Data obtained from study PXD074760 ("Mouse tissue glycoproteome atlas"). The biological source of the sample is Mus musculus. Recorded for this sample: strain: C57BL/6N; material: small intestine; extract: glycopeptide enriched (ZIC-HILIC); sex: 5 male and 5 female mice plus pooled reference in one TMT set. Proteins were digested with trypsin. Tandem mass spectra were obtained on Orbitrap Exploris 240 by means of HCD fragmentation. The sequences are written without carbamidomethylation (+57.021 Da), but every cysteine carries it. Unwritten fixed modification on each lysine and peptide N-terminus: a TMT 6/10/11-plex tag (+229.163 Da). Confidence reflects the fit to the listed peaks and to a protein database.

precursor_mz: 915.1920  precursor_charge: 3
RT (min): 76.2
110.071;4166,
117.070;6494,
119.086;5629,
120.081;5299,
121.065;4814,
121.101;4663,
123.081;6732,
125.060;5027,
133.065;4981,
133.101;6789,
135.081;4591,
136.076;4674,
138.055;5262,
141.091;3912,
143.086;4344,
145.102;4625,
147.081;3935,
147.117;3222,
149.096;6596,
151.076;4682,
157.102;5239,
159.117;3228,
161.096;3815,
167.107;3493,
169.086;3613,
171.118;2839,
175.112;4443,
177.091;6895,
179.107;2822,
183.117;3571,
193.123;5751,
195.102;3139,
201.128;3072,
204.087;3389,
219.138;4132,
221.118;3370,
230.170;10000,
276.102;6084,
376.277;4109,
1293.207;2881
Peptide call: IEASQTEFEKNVWSFLK (tentative, 60%); or RTLENGVNVTVSQINTVLSGRTR (doubtful, 15%)
More than one peptide fits the precursor and some of the fragments.
Fragment matches for the first candidate: 376.277 = y1, 120.081 = F immonium, 230.170 = intact tag